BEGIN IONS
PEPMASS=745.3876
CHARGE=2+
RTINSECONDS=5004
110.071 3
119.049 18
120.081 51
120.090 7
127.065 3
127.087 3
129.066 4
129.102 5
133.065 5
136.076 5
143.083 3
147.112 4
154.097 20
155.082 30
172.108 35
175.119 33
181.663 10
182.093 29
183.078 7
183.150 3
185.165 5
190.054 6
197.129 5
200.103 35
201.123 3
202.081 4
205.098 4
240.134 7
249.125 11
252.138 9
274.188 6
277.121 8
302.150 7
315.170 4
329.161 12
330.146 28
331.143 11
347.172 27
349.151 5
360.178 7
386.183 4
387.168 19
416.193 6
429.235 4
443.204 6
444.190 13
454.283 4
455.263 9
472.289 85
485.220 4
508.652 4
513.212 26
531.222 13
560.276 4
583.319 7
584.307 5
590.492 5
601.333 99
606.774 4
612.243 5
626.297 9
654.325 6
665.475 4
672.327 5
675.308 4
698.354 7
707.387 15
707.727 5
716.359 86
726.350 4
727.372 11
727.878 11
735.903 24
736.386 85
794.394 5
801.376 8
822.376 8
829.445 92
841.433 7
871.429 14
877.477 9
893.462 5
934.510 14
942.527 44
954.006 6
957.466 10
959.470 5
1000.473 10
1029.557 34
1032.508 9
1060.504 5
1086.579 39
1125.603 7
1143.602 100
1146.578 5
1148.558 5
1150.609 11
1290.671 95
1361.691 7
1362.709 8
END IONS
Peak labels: y1 175.119, y2 274.188, y4 472.289, y5 601.333, y6 716.359, y7 829.445, y8 942.527, y9 1029.557, y10 1086.579, y11 1143.602, y12 1290.671, b2 200.103, b3 347.172, y4-NH3 455.263, y5-H2O 583.319, y5-NH3 584.307, y6-H2O 698.354, b2-H2O 182.093, b2-NH3 183.078, b3-H2O 329.161, b3-NH3 330.146, b4-H2O 386.183, b4-NH3 387.168, b5-H2O 443.204, b5-NH3 444.190, b6-NH3 531.222, b9-H2O 871.429, b10-H2O 1000.473, a2 172.108, p-H2O²⁺ 736.386, internal SL 201.123, internal GGS 202.081, internal FG 205.098, internal FGGS 349.151, internal SLLD 429.235, F immonium 120.081
Leading candidate: QAFGGSLLDEPTVR
Assignment confidence: almost certain
Other candidates: none
Mods: none
Calculated mass: 1488.7573 Da
Explained intensity: 70%
Bonds covered: 11 of 13
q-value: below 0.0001
Protein: Probable acyl-CoA dehydrogenase FadE9 (fadE9, I6Y4R2)
Protein's organism: Mycobacterium tuberculosis

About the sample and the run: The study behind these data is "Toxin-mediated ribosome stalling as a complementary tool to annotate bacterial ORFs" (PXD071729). The origin of the sample is Mycobacterium tuberculosis H37Rv. Proteolysis was carried out with trypsin. Analysis was carried out on Orbitrap Eclipse.